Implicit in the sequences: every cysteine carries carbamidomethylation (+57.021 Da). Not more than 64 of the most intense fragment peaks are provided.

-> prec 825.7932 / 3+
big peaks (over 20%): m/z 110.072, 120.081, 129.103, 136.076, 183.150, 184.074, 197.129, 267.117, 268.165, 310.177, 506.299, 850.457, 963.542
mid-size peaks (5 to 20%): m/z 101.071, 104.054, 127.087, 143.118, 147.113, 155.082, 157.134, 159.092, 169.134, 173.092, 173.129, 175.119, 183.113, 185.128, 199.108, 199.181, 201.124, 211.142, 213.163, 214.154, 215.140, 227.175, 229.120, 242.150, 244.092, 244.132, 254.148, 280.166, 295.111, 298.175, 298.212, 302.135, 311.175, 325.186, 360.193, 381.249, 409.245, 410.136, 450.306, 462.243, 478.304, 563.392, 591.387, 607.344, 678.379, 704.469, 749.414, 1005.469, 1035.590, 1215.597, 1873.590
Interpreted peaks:
y1 +K: 147.113
y2 +Y: 310.177
y3 +V: 409.245
y4 +P: 506.299
y5 +T: 607.344
y6 +A: 678.379
y7 +A: 749.414
y8 +T: 850.457
y9 +L: 963.542
b2 +MY: 295.111
b3 +D: 410.136
b9: 1005.469
b11 +PI: 1215.597
y1-H2O: 129.103
a2: 267.117
int PLG: 268.165
int LSP-H2O: 280.166
int LSP: 298.175
int LLA: 298.212
int PVY: 360.193
int LGPI: 381.249
int PLGPI: 478.304
int PLGPIL: 591.387
Q immonium: 101.071
M immonium: 104.054
Y immonium: 136.076
Peptide matches:
- MYDQLSPLGPILLALTAATPVYK 99%
Monoisotopic mass: 2474.3495 Da
Mass error: +3.4 ppm
Backbone bonds with an ion: 13 of 22
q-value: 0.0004
Source protein: Glutamate--cysteine ligase (gcs-1, Q8X0X0)
Residues: 287-309
Species: Neurospora crassa
Precursor neutral mass: 2474.358 Da

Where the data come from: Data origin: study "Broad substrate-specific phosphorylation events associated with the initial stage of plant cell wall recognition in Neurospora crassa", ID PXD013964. This one is from Neurospora crassa. Sample conditions: strain: FGSC 2489; genotype: wild type; medium: Vogel's salts, pre-grown on 2% sucrose; treatment: cellobiose; dose: 0.5%; time: 2 minute. Enzymatic digestion was performed using trypsin. Source instrument: Q Exactive.